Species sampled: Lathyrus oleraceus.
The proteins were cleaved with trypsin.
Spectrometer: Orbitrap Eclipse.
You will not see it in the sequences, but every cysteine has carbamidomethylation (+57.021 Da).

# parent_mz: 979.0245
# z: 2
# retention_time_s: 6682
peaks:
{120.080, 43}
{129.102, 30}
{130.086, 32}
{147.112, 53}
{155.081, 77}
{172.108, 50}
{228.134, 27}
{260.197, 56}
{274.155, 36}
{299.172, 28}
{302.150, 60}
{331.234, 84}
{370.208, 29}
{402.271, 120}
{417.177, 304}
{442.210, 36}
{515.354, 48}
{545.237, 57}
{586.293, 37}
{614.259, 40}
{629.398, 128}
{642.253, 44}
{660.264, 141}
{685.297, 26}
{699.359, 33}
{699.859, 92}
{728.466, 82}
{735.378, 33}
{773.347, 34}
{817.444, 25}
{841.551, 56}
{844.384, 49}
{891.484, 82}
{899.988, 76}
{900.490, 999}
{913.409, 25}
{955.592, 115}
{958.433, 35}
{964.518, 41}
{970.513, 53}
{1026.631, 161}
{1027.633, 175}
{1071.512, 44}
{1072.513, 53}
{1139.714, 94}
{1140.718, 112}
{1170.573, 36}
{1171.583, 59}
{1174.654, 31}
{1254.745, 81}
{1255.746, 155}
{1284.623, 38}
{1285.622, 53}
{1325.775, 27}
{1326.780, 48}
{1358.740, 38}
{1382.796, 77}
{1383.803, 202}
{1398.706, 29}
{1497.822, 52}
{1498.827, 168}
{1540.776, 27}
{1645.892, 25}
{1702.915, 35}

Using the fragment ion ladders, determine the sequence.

With a charge of 2+, the precursor at m/z 979.0245 amounts to 1956.034 Da as a neutral molecule.

y series, C-terminal residue first, counted from water plus a proton (19.018):
y1 147.112: +128.094 = K
y2 260.197: +113.085 = L/I
y3 331.234: +71.037 = A
y4 402.271: +71.037 = A
y5 515.354: +113.083 = L/I
y6 629.398: +114.044 = N
y7 728.466: +99.068 = V
y8 841.551: +113.085 = L/I
y9 955.592: +114.041 = N
y10 1026.631: +71.039 = A
y11 1139.714: +113.083 = L/I
y12 1254.745: +115.031 = D
y13 1325.775: +71.030 = A
y14 1382.796: +57.021 = G
y15 1497.822: +115.026 = a gap consistent with D
MH+ minus the last y ion: 459.22 = an unresolved gap

Together the steps give <gap 459.22><gap 115.026>GADLANLVNLAALK, with each open stretch written as its mass. L is written for L/I.

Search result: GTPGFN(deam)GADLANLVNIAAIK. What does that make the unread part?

Gap 459.22 -> GTPGF (459.212)
Gap 115.026 -> N(deam) (115.027)
Peptide mass: 1956.032 Da (calculated).

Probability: 0.98
Ion assignments:
mz,ion
120.080,immonium F
129.102,y1-H2O
130.086,y1-NH3
147.112,y1
228.134,a3
260.197,y2
299.172,internal LAN
302.150,internal PGF
331.234,y3
370.208,internal NIAA
402.271,y4
417.177,internal PGFN(deam)
442.210,b5-H2O
515.354,y5
545.237,internal PGFN(deam)GA
614.259,b7-H2O
629.398,y6
685.297,b8-H2O
728.466,y7
841.551,y8
899.988,y18 2+
913.409,b10-H2O
955.592,y9
970.513,precursor-NH3 2+
1026.631,y10
1027.633,y10 isotope
1139.714,y11
1140.718,y11 isotope
1254.745,y12
1325.775,y13
1382.796,y14
1497.822,y15